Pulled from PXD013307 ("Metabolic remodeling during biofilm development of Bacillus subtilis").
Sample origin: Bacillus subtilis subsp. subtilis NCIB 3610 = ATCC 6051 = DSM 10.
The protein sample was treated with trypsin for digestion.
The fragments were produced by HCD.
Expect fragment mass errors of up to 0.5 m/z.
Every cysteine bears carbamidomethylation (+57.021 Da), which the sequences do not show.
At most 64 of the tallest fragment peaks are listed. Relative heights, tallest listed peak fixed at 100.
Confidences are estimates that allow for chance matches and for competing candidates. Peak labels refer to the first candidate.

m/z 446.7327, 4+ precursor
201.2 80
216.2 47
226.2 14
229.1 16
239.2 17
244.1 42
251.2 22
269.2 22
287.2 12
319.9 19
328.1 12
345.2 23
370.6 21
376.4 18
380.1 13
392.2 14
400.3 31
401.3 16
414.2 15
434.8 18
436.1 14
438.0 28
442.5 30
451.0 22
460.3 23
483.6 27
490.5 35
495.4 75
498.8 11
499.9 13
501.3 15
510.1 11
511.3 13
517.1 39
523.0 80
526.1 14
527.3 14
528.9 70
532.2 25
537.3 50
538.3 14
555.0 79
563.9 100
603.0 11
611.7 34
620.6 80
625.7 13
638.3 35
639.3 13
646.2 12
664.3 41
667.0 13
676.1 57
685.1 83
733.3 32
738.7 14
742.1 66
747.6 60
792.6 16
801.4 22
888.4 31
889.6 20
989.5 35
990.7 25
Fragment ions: [(244.1, "y2"), (400.3, "y3"), (537.3, "y4"), (269.2, "y4^2"), (638.3, "y5"), (319.9, "y5^2"), (801.4, "y6"), (888.4, "y7"), (989.5, "y8"), (495.4, "y8^2"), (563.9, "y9^2"), (620.6, "y10^2"), (414.2, "y10^3"), (685.1, "y11^2"), (742.1, "y12^2"), (792.6, "y13^2"), (528.9, "y13^3"), (201.2, "b2"), (527.3, "b5-H2O"), (442.5, "precursor-H2O^4"), (538.3, "y4 isotope"), (639.3, "y5 isotope")]
ID: SLTNELHTSYTHRPK (prob. 99%)
Elemental formula: C77H122N24O25 | Monoisotopic mass: 1782.9013 Da | Precursor error: +0.2 ppm | Intensity explained: 47% | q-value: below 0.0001 | Source protein: Asparagine synthetase [glutamine-hydrolyzing] 2 (asnH, P42113) | Location: 517-531 | Protein's organism: Bacillus subtilis | Observed mass: 1782.902 Da